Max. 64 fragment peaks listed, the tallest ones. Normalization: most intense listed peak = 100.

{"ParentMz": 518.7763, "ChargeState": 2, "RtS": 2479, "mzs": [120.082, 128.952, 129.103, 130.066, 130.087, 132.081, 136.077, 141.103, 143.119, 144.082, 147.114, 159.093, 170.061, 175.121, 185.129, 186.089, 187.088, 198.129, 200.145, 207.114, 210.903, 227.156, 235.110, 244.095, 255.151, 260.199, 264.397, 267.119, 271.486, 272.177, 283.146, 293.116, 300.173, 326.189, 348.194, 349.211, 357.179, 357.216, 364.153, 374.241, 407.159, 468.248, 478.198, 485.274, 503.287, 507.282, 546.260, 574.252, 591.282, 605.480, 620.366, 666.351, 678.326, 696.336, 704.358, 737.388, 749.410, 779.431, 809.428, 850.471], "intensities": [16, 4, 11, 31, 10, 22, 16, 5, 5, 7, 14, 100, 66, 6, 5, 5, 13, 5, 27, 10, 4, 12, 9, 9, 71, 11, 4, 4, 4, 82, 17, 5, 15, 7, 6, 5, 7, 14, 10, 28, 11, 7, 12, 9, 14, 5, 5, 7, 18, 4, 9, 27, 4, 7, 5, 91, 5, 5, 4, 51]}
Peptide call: WLAYENLK
Est. probability: 0.99
Other candidates: -
Elemental formula: C50H73N11O13; Theoretical neutral mass: 1035.5389 Da; Precursor mass error: -0.9 ppm; Bond coverage: 7 of 7; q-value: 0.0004; From protein: Breast cancer metastasis-suppressor 1-like protein (LOC113503653, A0A7E5WMY6); Residues: 153-160; Precursor neutral mass: 1035.538 Da; Order not fixed by the main ion series: none
Interpreted peaks: {"y1-H2O": 129.103, "y1-NH3": 130.087, "Imm-Y": 136.077, "y1": 147.114, "Imm-W": 159.093, "int. LA": 185.129, "int. AY-CO": 207.114, "int. AY": 235.110, "int. EN": 244.095, "y2": 260.199, "a2": 272.177, "int. YE": 293.116, "b2": 300.173, "int. LAY": 348.194, "int. ENL": 357.179, "y3-NH3": 357.216, "int. AYE": 364.153, "y3": 374.241, "int. YEN": 407.159, "int. AYEN": 478.198, "y4-H2O": 485.274, "y4": 503.287, "y5": 666.351, "y6": 737.388, "y7": 850.471}

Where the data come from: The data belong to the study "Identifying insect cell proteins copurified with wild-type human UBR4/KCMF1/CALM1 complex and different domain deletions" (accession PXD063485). The sample originates from Trichoplusia ni. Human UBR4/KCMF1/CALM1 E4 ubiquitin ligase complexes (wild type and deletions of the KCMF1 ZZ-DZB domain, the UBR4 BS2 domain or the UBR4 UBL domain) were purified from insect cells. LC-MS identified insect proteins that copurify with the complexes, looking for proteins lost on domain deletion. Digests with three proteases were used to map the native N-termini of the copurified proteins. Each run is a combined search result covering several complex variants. Proteolytic enzyme: trypsin. Run on Orbitrap Exploris 480, fragmented with HCD.